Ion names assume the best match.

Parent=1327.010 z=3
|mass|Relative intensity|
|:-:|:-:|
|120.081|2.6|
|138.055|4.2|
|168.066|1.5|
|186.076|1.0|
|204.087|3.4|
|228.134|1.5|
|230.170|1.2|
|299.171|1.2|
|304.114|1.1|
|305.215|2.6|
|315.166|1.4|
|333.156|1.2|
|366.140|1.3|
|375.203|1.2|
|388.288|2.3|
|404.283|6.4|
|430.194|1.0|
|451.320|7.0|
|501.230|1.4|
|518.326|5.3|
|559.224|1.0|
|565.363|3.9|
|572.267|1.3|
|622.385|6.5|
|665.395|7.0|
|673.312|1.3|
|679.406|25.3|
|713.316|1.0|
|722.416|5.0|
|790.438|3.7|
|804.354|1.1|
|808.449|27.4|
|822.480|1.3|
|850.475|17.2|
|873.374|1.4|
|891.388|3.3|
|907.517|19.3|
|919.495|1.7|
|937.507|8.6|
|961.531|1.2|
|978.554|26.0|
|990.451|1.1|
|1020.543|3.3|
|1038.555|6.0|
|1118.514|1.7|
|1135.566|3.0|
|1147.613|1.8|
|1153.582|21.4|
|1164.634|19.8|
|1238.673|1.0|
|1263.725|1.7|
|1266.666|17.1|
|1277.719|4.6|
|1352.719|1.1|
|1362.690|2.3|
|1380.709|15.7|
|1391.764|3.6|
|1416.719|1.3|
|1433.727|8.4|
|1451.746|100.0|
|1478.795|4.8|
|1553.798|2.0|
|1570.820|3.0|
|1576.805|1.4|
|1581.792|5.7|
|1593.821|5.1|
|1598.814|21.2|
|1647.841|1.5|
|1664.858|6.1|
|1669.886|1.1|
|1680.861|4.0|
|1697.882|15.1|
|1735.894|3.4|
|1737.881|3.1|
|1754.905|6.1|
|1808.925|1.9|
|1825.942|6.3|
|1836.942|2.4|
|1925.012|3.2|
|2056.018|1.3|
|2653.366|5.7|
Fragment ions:
| m/z | ion |
|---|---|
| 120.081 | Imm-F |
| 228.134 | internal LN |
| 299.171 | internal LNA |
| 304.114 | internal STD |
| 305.215 | whole tag |
| 315.166 | internal SNL |
| 333.156 | internal FGQ |
| 375.203 | internal AFVG |
| 404.283 | b1 |
| 430.194 | internal DSNL |
| 451.320 | y1 |
| 518.326 | b2 |
| 565.363 | y2 |
| 622.385 | y3 |
| 665.395 | b3 |
| 679.406 | y4 |
| 722.416 | b4 |
| 790.438 | y5-H2O |
| 808.449 | y5 |
| 822.480 | a5 |
| 850.475 | b5 |
| 907.517 | y6 |
| 919.495 | b6-H2O |
| 937.507 | b6 |
| 961.531 | y7-NH3 |
| 978.554 | y7 |
| 1020.543 | b7-H2O |
| 1038.555 | b7 |
| 1135.566 | b8-H2O |
| 1147.613 | y8-NH3 |
| 1153.582 | b8 |
| 1164.634 | y8 |
| 1238.673 | a9 |
| 1266.666 | b9 |
| 1277.719 | y9 |
| 1352.719 | a10 |
| 1362.690 | b10-H2O |
| 1380.709 | b10 |
| 1391.764 | y10 |
| 1433.727 | b11-H2O |
| 1451.746 | b11 |
| 1478.795 | y11 |
| 1570.820 | a12 |
| 1576.805 | y12-NH3 |
| 1581.792 | b12-NH3 |
| 1593.821 | y12 |
| 1598.814 | b12 |
| 1647.841 | y13-NH3 |
| 1664.858 | y13 |
| 1669.886 | a13 |
| 1680.861 | b13-NH3 |
| 1697.882 | b13 |
| 1735.894 | y14 |
| 1737.881 | b14-NH3 |
| 1754.905 | b14 |
| 1808.925 | b15-NH3 |
| 1825.942 | b15 |
| 1836.942 | y15 |
| 1925.012 | b16 |
Possible peptides:
- [TMTpro]-VNFGQSTDLNAFVGAVSMTAADSNLWAVEGGNK[TMTpro], probability 99%
PTMs: a TMTpro tag on the N-terminus and a TMTpro tag on K33; Monoisotopic mass: 3978.0079 Da; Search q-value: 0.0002; Precursor neutral mass: 3978.008 Da

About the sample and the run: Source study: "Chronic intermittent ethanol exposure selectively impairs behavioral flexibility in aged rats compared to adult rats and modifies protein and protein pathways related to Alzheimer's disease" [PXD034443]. Organism: Rattus norvegicus. Sample details: material: hippocampus; time: young adult (8 weeks old at start); tmt mix: ethanol gavage and water gavage rats; fraction: 10. Protease used: trypsin. Note that the instrument was Q Exactive HF.